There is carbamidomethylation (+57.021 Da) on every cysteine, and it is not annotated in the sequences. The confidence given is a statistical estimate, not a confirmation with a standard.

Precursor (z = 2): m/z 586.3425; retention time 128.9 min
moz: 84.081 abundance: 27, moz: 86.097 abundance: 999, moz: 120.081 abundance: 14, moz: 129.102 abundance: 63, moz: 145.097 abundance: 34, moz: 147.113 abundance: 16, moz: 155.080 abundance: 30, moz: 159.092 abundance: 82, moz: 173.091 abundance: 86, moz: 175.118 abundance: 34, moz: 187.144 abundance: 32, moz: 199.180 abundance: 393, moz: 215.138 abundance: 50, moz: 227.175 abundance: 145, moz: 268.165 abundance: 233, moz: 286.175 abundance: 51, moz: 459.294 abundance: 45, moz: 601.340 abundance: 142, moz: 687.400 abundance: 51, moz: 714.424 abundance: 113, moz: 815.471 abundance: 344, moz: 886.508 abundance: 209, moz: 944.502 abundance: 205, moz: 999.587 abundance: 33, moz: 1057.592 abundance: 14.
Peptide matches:
* ATLATLNQALR | very strong, 99%
Modifications: none | Error: -1.4 ppm | Explained intensity: 69% | Bonds covered: 6 of 10 | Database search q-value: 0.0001 | Protein match: DUF4917 domain-containing protein (PP_1406, Q88N10) | Residues: 123-133 | Protein's organism: Pseudomonas putida | Neutral mass: 1170.670 Da | Residues whose order the peaks leave open: A1-T2, N7-L10
Peak labels: 86.097 -> immonium L/I | 145.097 -> a(2) | 155.080 -> b(2)-H2O | 173.091 -> b(2) | 175.118 -> y(1) | 187.144 -> internal TL-CO | 215.138 -> internal TL | 268.165 -> b(3)-H2O | 286.175 -> b(3) | 601.340 -> y(5) | 714.424 -> y(6) | 815.471 -> y(7) | 886.508 -> y(8) | 999.587 -> y(9)

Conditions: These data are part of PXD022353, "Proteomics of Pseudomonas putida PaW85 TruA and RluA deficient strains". The sample under study is from Pseudomonas putida KT2440. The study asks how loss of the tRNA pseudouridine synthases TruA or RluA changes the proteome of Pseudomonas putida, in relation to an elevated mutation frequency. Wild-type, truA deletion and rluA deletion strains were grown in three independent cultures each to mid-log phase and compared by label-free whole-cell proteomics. Conditions of this sample: strain: PaW85 (KT2440 isogenic); material: whole cells; genotype: rluA deletion; medium: M9 glucose + casamino acids; time: mid-log phase. enzyme=trypsin. Instrument = LTQ Orbitrap XL.